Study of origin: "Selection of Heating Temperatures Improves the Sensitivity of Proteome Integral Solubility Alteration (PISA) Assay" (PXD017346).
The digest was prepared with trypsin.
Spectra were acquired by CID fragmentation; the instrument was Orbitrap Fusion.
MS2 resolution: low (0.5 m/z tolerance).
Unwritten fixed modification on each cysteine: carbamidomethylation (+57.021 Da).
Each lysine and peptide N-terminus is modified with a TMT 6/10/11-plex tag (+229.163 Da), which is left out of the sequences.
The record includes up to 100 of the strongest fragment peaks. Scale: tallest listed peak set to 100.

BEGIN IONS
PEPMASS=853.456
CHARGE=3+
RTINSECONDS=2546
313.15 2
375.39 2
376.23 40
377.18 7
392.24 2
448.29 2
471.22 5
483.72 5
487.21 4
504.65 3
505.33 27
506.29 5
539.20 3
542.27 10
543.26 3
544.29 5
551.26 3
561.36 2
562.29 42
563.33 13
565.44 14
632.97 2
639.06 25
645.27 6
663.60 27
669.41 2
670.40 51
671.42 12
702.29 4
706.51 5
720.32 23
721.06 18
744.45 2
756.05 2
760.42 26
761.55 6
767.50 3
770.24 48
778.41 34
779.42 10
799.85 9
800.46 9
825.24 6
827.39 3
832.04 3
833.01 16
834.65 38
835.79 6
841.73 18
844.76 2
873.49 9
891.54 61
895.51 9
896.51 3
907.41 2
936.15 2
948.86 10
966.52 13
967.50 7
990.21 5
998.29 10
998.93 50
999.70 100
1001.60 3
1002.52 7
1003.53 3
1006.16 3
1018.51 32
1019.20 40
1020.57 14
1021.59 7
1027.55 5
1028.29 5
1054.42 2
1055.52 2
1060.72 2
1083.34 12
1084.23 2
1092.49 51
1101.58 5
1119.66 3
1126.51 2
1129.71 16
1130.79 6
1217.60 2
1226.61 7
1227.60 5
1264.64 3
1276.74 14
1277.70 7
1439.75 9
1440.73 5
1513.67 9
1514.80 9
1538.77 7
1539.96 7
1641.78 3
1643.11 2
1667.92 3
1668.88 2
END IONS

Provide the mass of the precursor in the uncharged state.
With 1.00728 as the proton mass, (m/z − 1.00728) × 3 = 2557.346 Da.

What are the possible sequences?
{"QIAQPGAAYFYVELDTGEK": "99%"}

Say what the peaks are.
- y1, 376.23
- y1 isotope, 377.18
- b2, 471.22
- y2, 505.33
- y2 isotope, 506.29
- b3, 542.27
- b3 isotope, 543.26
- y3-H2O, 544.29
- y3, 562.29
- y3 isotope, 563.33
- b9++, 565.44
- b10++, 639.06
- y4, 663.60
- b4, 670.40
- b4 isotope, 671.42
- b11++, 720.32
- y5-H2O, 760.42
- y5-H2O isotope, 761.55
- b5, 767.50
- b12++, 770.24
- y5, 778.41
- y5 isotope, 779.42
- b13++, 834.65
- y6-H2O, 873.49
- y6, 891.54
- b7, 895.51
- b15++, 948.86
- b8, 966.52
- b8 isotope, 967.50
- b16++, 998.93
- y7-H2O, 1002.52
- b17-H2O++, 1018.51
- y7, 1020.57
- y7 isotope, 1021.59
- b17++, 1027.55
- b18-H2O++, 1083.34
- b18++, 1092.49
- y8, 1119.66
- b9, 1129.71
- b9 isotope, 1130.79
- y9-H2O, 1264.64
- b10, 1276.74
- b10 isotope, 1277.70
- b11, 1439.75
- b11 isotope, 1440.73
- b12, 1538.77
- b12 isotope, 1539.96
- b13, 1667.92
- b13 isotope, 1668.88

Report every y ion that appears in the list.
y1, y2, y3, y4, y5, y6, y7 and y8.

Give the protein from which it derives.
CWF19-like protein 1 (CWF19L1, Q69YN2), residues 458 to 476.